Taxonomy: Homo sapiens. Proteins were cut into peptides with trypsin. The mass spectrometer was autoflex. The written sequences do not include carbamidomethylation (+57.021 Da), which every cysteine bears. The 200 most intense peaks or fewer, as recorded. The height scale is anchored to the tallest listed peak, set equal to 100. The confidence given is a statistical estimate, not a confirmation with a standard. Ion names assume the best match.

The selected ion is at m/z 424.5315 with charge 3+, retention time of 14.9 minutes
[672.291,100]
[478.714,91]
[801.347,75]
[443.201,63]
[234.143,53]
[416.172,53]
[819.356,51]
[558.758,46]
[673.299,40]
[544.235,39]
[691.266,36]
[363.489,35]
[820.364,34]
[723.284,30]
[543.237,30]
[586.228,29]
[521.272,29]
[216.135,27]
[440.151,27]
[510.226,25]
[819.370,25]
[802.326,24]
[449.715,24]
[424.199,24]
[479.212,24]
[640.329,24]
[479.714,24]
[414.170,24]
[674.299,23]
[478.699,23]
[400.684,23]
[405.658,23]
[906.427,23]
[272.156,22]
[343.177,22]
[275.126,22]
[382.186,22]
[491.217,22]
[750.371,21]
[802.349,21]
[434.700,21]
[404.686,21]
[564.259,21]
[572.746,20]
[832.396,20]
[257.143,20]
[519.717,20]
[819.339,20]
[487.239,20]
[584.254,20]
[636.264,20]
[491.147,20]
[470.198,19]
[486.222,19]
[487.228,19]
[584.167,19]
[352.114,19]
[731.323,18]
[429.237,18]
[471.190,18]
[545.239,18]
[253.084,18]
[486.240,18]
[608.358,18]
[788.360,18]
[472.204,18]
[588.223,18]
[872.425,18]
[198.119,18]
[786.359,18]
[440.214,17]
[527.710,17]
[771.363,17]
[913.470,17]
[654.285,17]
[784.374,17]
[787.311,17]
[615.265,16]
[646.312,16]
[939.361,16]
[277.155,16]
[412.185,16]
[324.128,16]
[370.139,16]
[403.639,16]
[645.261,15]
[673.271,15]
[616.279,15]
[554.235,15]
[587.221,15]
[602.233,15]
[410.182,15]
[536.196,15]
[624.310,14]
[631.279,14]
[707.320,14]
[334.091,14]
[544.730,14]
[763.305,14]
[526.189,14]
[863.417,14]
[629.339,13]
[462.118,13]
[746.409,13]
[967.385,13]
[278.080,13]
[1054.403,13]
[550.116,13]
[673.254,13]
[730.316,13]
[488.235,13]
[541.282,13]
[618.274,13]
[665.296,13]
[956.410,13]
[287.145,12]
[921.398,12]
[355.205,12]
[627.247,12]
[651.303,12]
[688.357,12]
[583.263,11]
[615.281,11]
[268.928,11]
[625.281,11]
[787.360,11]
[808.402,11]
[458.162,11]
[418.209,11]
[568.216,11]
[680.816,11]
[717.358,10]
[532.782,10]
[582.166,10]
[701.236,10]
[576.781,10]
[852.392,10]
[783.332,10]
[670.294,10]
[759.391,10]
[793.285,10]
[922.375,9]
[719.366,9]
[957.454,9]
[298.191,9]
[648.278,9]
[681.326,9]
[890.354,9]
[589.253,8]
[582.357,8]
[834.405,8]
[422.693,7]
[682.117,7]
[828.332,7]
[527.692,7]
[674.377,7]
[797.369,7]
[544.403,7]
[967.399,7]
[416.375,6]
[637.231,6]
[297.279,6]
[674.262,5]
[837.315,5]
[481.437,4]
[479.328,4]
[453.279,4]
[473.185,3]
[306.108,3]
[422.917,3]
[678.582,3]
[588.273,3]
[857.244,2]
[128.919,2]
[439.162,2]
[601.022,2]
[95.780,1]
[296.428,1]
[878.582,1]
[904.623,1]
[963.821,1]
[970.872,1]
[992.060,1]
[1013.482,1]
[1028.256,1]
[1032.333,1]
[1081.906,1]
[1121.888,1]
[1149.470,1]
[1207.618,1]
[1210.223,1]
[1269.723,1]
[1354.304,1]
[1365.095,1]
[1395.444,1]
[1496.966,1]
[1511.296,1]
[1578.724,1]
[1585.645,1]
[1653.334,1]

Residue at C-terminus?
Lysine, symbol K.

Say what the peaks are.
234.143  y2+
486.222  y4+
615.265  y5+
672.291  y6+
819.356  y7+
410.182  y7++
956.410  y8+
478.714  y8++
544.235  y9++
786.359  b7+
519.717  b9++
216.135  y2-H2O+
654.285  y6-H2O+
801.347  y7-H2O+
802.326  y7-NH3+
470.198  y8-NH3++
554.235  b10-H2O++
324.128  int(GEH)
382.186  int(LMH)
416.172  int(MHF)
479.212  y8++ M+1
479.714  y8++ M+2
673.299  y6+ M+1
674.299  y6+ M+2
787.360  b7+ M+1
802.349  y7-H2O+ M+1
820.364  y7+ M+1

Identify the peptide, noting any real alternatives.
ALMHFGEHDSK
Match probability: 0.99

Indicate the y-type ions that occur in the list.
y2, y4, y5, y6, y7, y8 and y9.